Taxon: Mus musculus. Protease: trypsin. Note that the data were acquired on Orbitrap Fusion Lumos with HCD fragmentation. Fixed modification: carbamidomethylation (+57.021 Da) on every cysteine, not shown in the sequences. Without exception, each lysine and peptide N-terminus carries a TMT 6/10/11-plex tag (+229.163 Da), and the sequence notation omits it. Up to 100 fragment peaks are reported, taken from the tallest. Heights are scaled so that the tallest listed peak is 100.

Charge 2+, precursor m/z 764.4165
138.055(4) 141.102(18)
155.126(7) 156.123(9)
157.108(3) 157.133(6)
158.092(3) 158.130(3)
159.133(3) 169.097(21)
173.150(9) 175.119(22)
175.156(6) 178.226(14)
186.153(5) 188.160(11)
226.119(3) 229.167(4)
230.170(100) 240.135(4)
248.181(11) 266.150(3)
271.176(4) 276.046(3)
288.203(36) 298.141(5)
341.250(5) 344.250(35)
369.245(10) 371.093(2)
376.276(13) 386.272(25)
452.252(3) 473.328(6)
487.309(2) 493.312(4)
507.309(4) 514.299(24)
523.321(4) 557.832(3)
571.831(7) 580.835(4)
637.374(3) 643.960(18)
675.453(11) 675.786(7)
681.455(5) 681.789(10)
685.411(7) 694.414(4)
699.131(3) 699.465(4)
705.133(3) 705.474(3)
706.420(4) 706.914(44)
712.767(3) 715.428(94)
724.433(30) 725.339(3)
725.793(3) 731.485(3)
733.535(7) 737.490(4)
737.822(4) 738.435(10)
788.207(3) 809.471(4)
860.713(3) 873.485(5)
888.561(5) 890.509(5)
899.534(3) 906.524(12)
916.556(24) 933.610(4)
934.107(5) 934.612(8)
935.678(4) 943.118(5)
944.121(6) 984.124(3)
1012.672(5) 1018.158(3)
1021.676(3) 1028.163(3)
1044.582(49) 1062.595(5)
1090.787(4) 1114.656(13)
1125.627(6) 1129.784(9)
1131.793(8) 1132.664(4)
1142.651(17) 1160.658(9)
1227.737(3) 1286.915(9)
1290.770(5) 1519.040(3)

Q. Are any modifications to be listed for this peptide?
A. Modified: yes (phosphorylation on S7).

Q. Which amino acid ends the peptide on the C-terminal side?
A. The residue is arginine (R).

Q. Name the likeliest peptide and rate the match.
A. RPGPPLS(+79.97)PEIR, probability 99%

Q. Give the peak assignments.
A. 175.119 (y1 +R); 288.203 (y2 +I); 514.299 (y4 +PE); 386.272 (b1 +R); 157.108 (y1-H2O); 158.092 (y1-NH3); 271.176 (y2-NH3); 890.509 (y8-H3PO4); 1044.582 (y10-H3PO4); 523.321 (b3-NH3); 916.556 (b7-H3PO4); 507.309 (b8-H3PO4^2); 1142.651 (b9-H3PO4); 571.831 (b9-H3PO4^2); 715.428 (precursor-H3PO4^2); 230.170 (intact tag)

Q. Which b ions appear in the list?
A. b1.

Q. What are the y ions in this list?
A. y1, y2 and y4.

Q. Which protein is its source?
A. Chromosome alignment-maintaining phosphoprotein 1 (Champ1, Q8K327), residues 410 to 420.